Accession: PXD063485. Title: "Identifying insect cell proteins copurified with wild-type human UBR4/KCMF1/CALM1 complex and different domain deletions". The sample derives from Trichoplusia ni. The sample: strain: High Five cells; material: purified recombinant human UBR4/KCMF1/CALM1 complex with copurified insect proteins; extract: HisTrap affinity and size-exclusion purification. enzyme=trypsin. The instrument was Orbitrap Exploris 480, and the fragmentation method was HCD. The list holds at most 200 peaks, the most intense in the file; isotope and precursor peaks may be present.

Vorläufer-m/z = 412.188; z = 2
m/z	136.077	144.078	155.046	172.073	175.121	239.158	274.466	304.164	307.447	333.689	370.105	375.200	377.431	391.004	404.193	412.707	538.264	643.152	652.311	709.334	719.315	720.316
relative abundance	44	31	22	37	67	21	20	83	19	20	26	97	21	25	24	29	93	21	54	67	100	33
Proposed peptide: NGNYAER (confidence 99%)
Modified residues: none
Elemental formula: C33H50N12O13
Monoisotopic mass: 822.3620 Da
Matched intensity: 62%
Protein match: Histone H2A (LOC113507348, A0A7E5WZY0)
Residues: 36-42
Organism: Trichoplusia ni
Annotated peaks:
136.077 immonium Y
144.078 a2
155.046 b2-NH3
172.073 b2
175.121 y1
304.164 y2
375.200 y3
538.264 y4
652.311 y5
709.334 y6